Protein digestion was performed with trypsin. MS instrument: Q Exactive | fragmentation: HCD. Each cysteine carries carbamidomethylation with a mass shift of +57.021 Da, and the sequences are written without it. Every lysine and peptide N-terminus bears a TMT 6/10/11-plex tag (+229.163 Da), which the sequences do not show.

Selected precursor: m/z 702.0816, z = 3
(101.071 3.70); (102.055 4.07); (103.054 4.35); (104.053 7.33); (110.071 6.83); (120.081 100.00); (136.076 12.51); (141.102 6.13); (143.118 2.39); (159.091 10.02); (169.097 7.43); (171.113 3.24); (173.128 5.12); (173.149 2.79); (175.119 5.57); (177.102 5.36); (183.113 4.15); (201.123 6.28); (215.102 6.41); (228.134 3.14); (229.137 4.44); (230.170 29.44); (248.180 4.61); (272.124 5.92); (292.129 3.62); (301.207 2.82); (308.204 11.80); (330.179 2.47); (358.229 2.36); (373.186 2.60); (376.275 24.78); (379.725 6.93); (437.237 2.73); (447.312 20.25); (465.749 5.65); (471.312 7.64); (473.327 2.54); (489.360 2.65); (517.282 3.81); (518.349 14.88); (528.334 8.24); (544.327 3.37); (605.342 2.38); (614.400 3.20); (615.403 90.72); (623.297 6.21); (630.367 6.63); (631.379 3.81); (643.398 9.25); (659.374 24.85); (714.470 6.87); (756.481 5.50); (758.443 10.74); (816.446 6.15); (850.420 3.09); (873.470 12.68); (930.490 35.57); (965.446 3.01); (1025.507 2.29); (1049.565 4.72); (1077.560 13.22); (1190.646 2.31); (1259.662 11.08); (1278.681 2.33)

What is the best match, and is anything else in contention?
AGIGMVDGFLSLVPAAK - 99%

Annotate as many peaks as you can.
y1 376.275
y2 447.312
y3 518.349
y4 615.403
y4++ 308.204
y5 714.470
b1 301.207
b2 358.229
b3 471.312
b4 528.334
b5 659.374
b6 758.443
b7 873.470
b8 930.490
b9 1077.560
b10 1190.646
b11-H2O 1259.662
a5 631.379
a9 1049.565
int PA-CO 141.102
int GI-CO 143.118
int PA 169.097
int GI 171.113
int LS-CO 173.128
int LS-H2O 183.113
int LS 201.123
int VD 215.102
int GIG 228.134
int VDG 272.124
M immonium 104.053
F immonium 120.081
tag ion 230.170
Looks chimeric with: VLNSIVSSLDNLPYGMR, charge 3, m/z 703.05; its peaks: y1 175.119, y5 623.297, b4 643.398, b5 756.481, y7 850.420, y8 965.446